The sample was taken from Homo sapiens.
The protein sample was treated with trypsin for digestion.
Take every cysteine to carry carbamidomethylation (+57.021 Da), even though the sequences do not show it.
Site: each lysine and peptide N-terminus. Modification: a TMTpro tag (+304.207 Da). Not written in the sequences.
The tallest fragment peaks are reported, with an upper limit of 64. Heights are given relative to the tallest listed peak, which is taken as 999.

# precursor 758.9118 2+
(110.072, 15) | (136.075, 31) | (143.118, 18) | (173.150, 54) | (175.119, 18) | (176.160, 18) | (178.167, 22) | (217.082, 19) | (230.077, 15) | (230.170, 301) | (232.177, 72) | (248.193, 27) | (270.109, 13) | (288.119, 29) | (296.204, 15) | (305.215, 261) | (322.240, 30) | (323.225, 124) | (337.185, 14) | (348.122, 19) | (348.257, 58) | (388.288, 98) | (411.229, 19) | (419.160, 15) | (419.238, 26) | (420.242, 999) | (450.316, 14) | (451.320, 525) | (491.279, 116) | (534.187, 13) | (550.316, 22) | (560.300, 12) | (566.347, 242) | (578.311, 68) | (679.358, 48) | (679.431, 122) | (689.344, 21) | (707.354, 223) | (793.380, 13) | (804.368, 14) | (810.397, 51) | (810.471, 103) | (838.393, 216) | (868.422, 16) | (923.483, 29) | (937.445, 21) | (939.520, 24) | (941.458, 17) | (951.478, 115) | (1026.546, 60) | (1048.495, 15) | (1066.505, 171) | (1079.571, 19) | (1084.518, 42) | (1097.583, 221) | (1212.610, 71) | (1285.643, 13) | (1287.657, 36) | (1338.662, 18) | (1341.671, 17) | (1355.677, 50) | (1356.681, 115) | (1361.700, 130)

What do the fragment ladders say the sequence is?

The precursor appears at m/z 758.9118 with charge 2+; its neutral mass is 1515.809 Da.

From the C-terminus, the y series, with water plus one proton (19.018) as its origin:
y1 451.320: +432.302 = K(+304.21)
y2 566.347: +115.027 = D
y3 679.431: +113.084 = L/I
y4 810.471: +131.040 = M
y5 939.520: +129.049 = E
y6 1026.546: +87.026 = S
y7 1097.583: +71.037 = A
From the last y ion to the whole peptide (MH+): 419.23 = possibly D, after taking off the terminal +304.21

b-ion series, N-terminus onward, starting at 1.007 (a proton):
b1 420.242: +419.235 = possibly D, after taking off the terminal +304.21
b2 491.279: +71.037 = A
b3 578.311: +87.032 = S
b4 707.354: +129.043 = E
b5 838.393: +131.039 = M
b6 951.478: +113.085 = L/I
b7 1066.505: +115.027 = D
Step from the last b ion to MH+ less water: 432.30 = K(+304.21)

Together the steps give [419.235]ASEMLDK, with each open stretch written as its mass. L is written for L/I.

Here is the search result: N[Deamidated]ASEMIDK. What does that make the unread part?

[TMTpro]-N[Deamidated] accounts for the 419.235 gap (calc. 419.234).
The whole peptide comes to 1515.810 Da, against 1515.809 measured.

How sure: very strong
Assignments:
217.08 internal SE
270.11 internal ASE-H2O
288.12 internal ASE
305.22 tag ion
348.12 internal SEM
419.16 internal ASEM
420.24 b1
451.32 y1
491.28 b2
550.32 a3
560.30 b3-H2O
566.35 y2
578.31 b3
679.36 a4
679.43 y3
689.34 b4-H2O
707.35 b4
810.40 a5
810.47 y4
838.39 b5
923.48 a6
939.52 y5
951.48 b6
1026.55 y6
1048.50 b7-H2O
1066.51 b7
1079.57 y7-H2O
1097.58 y7